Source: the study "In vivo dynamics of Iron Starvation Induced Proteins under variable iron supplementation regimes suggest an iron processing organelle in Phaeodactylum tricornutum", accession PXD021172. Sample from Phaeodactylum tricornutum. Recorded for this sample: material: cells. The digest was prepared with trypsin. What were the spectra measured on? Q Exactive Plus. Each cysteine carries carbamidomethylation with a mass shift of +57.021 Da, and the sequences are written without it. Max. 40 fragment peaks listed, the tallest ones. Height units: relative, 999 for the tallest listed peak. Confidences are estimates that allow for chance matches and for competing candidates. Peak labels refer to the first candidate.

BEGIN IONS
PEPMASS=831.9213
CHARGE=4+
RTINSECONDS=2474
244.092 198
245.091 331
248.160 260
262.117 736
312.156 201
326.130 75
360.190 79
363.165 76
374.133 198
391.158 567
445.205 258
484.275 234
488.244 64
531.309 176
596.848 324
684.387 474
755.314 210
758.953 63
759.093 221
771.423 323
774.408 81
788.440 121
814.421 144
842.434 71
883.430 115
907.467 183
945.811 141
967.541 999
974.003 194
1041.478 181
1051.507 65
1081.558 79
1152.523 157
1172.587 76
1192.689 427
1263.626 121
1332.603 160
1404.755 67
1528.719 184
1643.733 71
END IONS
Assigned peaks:
int. NE	244.092
b2-17	245.091
y2	248.160
b2	262.117
int. VDP	312.156
int. PVY	360.190
a3	363.165
b3-17	374.133
b3	391.158
y9^2	484.275
y11^2	596.848
y6	684.387
y7	771.423
y26^3	907.467
y9	967.541
y19^2	974.003
y21^2	1081.558
y23-17^2	1172.587
y11	1192.689
y13	1404.755
Candidates:
* FNEVDPVYQASKPGETASPDPKPVSPPLETK | good, 90%
Calculated mass: 3323.6562 Da
Matched intensity: 69%
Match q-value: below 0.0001
Source protein: Uncharacterized protein (PTTT1_LOCUS13886, A0A8J9X509)
Location: 74-104
Species: Phaeodactylum tricornutum
Order taken from the database: F1-N2, V4-D5, P6-A10, S11-K12, P13-S18, P19-D20, P21-K22, P23-V24, P26-E29, T30-K31